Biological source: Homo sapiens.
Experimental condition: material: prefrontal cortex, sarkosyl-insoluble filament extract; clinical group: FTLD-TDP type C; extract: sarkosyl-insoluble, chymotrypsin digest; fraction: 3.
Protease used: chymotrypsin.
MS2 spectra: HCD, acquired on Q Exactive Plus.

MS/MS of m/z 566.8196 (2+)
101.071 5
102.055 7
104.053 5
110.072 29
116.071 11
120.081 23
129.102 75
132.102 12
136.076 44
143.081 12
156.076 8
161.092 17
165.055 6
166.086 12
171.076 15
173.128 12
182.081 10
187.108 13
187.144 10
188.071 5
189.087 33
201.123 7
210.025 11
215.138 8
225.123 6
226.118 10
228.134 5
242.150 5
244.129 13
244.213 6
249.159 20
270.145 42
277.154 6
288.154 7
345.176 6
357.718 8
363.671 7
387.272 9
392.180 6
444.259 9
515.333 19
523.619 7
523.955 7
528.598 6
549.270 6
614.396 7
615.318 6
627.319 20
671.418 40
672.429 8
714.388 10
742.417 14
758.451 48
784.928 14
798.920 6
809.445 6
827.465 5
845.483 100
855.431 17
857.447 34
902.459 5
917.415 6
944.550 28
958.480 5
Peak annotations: y1 +L at 132.102 | y3 +RV at 387.272 | y4 +Q at 515.333 | y5 +V at 614.396 | y6 +G at 671.418 | y7 +S at 758.451 | y8 +S at 845.483 | y9 +V at 944.550 | b2 +ST at 189.087 | b3 +V at 288.154 | b9 at 902.459 | y8-H2O at 827.465 | b2-H2O at 171.076 | b3-H2O at 270.145 | a2 at 161.092 | internal SGV-H2O at 226.118 | internal SGV at 244.129 | immonium Q at 101.071
ID: STVSSGVQRVL [0.99]
Modified residues: none
Theoretical neutral mass: 1131.6248 Da
Error: -0.1 ppm
Matched intensity: 42%
Cleavages seen: 9 of 10
Protein's organism: Homo sapiens
Order not shown by the fragments: S1-T2